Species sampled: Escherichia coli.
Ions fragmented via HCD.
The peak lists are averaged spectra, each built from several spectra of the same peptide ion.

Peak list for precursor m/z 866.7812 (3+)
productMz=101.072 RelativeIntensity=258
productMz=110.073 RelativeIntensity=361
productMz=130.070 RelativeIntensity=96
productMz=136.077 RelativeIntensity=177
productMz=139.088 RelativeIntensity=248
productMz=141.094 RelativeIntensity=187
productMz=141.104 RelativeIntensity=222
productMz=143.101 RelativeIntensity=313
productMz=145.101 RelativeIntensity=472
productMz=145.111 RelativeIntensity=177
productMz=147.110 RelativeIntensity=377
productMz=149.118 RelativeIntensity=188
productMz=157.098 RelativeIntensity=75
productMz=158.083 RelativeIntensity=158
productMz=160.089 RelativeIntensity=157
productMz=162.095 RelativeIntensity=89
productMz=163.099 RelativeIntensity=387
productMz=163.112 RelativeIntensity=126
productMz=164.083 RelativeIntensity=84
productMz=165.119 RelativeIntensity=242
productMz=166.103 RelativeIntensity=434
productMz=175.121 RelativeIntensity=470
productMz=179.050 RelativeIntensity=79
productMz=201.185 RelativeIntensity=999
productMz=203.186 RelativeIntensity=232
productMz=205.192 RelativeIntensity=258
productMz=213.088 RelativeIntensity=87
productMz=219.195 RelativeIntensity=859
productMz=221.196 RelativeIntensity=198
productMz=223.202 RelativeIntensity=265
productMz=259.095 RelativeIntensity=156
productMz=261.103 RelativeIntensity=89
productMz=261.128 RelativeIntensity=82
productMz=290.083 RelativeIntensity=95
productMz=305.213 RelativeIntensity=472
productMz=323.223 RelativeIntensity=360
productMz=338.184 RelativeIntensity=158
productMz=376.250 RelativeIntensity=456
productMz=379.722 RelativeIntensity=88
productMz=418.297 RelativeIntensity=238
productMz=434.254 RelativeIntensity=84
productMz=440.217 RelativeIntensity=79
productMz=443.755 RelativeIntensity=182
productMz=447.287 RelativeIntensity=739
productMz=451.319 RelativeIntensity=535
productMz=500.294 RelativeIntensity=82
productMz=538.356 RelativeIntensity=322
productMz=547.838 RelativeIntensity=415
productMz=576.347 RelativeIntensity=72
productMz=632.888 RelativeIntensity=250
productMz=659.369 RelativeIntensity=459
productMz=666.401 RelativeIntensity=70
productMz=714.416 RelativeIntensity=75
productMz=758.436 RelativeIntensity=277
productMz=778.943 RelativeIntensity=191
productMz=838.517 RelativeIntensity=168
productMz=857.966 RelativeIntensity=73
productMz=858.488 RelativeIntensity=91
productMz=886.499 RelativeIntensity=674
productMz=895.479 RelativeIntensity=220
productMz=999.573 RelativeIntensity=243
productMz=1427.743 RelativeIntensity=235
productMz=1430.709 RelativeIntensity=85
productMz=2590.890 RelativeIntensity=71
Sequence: [iTRAQ8plex]-AAPDVQLLM[Oxidation]NDSQNDQSK[iTRAQ8plex] (99%)
Calculated mass: 2597.3217 Da; Explained intensity: 30%; Bond coverage: 10 of 17; Protein's organism: Escherichia coli; Order not fixed by the main ion series: P3-D4, L8-Q13, N14-D15
What each peak is:
101.072: immonium Q
305.213: intact tag
376.250: b1
440.217: internal PDVQ
447.287: b2
451.319: y1
538.356: y2
659.369: b4
666.401: y3
758.436: b5
858.488: a6
886.499: b6
895.479: y5
999.573: b7